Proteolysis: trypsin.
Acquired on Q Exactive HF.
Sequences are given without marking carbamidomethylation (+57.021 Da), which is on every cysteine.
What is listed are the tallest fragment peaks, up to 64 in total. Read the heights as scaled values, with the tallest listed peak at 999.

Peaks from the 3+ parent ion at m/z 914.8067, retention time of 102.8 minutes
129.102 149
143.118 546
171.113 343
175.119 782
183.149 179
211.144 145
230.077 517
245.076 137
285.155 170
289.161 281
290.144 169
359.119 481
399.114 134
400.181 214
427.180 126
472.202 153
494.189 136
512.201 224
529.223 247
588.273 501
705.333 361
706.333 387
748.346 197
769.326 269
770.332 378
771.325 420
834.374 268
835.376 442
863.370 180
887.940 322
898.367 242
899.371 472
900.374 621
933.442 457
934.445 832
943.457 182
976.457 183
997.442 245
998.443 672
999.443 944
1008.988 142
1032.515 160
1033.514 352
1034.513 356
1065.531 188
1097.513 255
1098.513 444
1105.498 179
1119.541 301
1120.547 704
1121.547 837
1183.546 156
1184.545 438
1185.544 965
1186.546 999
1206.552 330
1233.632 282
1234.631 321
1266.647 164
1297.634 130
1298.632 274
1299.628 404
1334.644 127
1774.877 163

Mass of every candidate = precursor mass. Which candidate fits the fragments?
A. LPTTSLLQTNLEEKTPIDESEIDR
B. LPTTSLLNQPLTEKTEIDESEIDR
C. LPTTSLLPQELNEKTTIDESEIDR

LPTTSLLNQPLTEKTEIDESEIDR, listed as B.

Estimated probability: 0.99
Peak assignments: 175.119 [y1], 183.149 [a2], 211.144 [b2], 290.144 [y2], 748.346 [y6], 863.370 [y7], 887.940 [y15 2+], 943.457 [y16-NH3 2+], 976.457 [y8], 1008.988 [y17 2+], 1065.531 [y18 2+], 1105.498 [y9], 1206.552 [y10], 1266.647 [y22 2+], 1334.644 [y11], 1774.877 [y15]